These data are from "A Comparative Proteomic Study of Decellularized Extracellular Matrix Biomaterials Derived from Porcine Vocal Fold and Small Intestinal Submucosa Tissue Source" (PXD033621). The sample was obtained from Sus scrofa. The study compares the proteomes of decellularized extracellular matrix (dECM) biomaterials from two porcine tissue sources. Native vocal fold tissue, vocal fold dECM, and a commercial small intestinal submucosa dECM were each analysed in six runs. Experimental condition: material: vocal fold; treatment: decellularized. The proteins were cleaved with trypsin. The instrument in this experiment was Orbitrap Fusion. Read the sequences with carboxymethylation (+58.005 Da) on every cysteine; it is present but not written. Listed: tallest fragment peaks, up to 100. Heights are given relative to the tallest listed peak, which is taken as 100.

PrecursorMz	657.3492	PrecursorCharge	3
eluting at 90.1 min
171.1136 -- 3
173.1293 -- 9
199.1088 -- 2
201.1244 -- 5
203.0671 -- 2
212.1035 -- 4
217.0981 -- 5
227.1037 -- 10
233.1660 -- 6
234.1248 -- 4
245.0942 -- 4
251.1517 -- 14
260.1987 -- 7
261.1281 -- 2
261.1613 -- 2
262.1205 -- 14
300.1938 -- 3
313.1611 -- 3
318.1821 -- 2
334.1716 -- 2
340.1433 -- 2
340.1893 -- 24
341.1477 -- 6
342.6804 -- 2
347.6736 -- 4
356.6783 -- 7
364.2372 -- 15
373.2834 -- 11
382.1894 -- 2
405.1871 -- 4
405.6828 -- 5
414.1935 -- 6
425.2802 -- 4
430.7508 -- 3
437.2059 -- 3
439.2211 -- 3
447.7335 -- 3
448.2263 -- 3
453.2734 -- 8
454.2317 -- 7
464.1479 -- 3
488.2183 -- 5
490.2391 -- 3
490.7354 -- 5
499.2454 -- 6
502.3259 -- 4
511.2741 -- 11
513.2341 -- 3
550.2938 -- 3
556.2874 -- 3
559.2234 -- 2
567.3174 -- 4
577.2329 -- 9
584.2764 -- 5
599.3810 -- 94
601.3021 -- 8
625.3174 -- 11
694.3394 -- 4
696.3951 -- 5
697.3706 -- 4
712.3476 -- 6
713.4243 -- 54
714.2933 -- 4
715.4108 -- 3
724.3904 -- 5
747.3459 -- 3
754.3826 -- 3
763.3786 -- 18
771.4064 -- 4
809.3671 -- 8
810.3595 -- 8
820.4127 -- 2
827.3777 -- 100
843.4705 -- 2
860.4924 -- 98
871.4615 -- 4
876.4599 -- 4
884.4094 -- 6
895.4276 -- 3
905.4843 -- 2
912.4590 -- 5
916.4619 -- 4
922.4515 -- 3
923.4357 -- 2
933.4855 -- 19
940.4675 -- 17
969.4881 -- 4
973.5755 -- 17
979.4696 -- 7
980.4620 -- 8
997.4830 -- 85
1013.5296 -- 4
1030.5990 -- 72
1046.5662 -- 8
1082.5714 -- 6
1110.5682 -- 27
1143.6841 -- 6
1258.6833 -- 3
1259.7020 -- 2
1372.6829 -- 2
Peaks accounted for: 827.3777 is b7 | 860.4924 is y7 | 599.3810 is y5 | 997.4830 is b9 | 1030.5990 is y9 | 713.4243 is y6 | 1110.5682 is b10 | 340.1893 is internal PEL | 933.4855 is b9-CH4SO | 763.3786 is b7-CH4SO | 940.4675 is b8 | 973.5755 is y8 | 364.2372 is b3 | 262.1205 is internal FN | 251.1517 is b2 | 625.3174 is b5 | 511.2741 is b4 | 373.2834 is y3 | 227.1037 is internal PE | 453.2734 is internal PELL | 980.4620 is b9-NH3 | 1046.5662 is b10-CH4SO | 809.3671 is b7-H2O | 260.1987 is y2 | 454.2317 is internal NPEL | 356.6783 is b6++ | 979.4696 is b9-H2O | 1082.5714 is a10 | 712.3476 is b6 | 341.1477 is internal NPE | 1143.6841 is y10 | 233.1660 is internal LF-CO | 499.2454 is b9++ | 414.1935 is b7++ | 488.2183 is internal FNPE | 490.7354 is b9-NH3++ | 696.3951 is y6-NH3 | 405.6828 is b7-NH3++ | 876.4599 is b8-CH4SO | 694.3394 is b6-H2O | 405.1871 is b7-H2O++ | 234.1248 is internal FN-CO | 347.6736 is b6-H2O++ | 212.1035 is internal NP | 969.4881 is a9 | 502.3259 is y4 | 490.2391 is b9-H2O++ | 313.1611 is b5++ | 300.1938 is y5++ | 171.1136 is internal IG | 922.4515 is b8-H2O | 464.1479 is internal M[Oxidation]NSD | 430.7508 is y7++ | 261.1281 is internal LM[Oxidation] | 199.1088 is internal PE-CO | 261.1613 is internal LF | 843.4705 is y7-NH3 | 923.4357 is b8-NH3 | 318.1821 is internal GLF | 203.0671 is internal SD
Matches:
  IHLM[Oxidation]NSDIGLFNPELLK (confidence 99%)
Precursor error: -4.3 ppm; Bond coverage: 14 of 16; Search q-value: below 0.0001; From protein: BPI fold containing family B member 1 (BPIFB1, A0A4X1T1S8)